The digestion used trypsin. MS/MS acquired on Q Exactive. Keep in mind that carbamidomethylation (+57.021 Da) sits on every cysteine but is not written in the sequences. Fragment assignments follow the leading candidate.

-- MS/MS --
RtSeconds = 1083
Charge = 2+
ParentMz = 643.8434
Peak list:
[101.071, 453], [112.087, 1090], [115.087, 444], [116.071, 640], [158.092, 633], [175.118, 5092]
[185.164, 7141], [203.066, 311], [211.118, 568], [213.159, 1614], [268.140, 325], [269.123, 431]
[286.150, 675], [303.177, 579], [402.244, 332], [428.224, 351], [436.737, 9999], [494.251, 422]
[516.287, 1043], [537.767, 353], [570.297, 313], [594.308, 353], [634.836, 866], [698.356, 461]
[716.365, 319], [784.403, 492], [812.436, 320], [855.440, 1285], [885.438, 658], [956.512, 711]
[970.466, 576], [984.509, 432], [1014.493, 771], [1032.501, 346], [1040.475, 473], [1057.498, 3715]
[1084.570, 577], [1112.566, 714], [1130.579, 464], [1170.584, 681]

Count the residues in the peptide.
Residues: 11.

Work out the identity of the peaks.
y1 +R at 175.118, y2 +Q at 303.177, y3 +V at 402.244, y4 +N at 516.287, y7++ +ARE at 436.737, y8++ +D at 494.251, y9++ +S at 537.767, y10++ +I at 594.308, b2 +VI at 213.159, b8 at 885.438, b9 +V at 984.509, b10 +Q at 1112.566, y1-NH3 at 158.092, y2-NH3 at 286.150, y6-NH3 at 784.403, y7-NH3 at 855.440, y7-NH3++ at 428.224, y8-NH3 at 970.466, y9-NH3 at 1057.498, y10-NH3 at 1170.584, a2 at 185.164, a9 at 956.512, a10 at 1084.570, precursor-H2O++ at 634.836, SD internal at 203.066, immonium Q at 101.071, immonium R-NH3 at 112.087

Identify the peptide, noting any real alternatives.
VISDARENVQR
Confidence: very high

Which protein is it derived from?
Serum amyloid A protein (A0A9L0T4F7), residues 131 to 141 (not unique: other genes encoding it, 3).

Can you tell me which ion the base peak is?
The identity of the m/z 436.737 peak is y7++: the last 7 residues (ARENVQR), charge 2+.